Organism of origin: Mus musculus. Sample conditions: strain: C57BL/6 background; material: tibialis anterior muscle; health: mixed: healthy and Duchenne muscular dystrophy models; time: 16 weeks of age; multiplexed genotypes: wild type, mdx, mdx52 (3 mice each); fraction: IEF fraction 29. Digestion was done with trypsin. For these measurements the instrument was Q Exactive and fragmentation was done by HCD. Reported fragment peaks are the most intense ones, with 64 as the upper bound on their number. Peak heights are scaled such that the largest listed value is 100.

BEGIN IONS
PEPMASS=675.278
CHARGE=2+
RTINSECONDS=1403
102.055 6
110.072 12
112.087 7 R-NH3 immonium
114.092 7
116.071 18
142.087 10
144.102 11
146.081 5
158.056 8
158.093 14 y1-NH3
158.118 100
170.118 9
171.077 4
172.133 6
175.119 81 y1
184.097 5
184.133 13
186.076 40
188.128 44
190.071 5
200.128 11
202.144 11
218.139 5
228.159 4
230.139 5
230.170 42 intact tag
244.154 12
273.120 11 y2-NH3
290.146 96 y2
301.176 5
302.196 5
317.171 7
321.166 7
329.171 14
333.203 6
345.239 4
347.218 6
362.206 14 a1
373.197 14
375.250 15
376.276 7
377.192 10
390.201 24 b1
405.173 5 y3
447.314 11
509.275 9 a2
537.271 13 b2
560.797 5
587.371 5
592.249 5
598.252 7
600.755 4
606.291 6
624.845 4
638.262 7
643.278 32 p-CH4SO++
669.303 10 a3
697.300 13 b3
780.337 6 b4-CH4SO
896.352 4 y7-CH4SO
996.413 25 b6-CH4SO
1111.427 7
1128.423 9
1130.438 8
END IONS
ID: [+229.1629]-C[+57.0215]FC[+57.0215]M[+15.9949]TDDR (prob. 0.99)
Mods: a TMT 6/10/11-plex tag on the N-terminus, carbamidomethylation on C1, carbamidomethylation on C3 and oxidation on M4 | Molecular formula: C50[13C]4H85N14[15N]O19S3 | Theoretical neutral mass: 1348.5413 Da | Explained intensity: 43% | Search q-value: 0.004 | Protein match: Ankyrin-3 (Ank3, G5E8K5) | Observed mass: 1348.541 Da | Residues the ladder does not order: M4-T5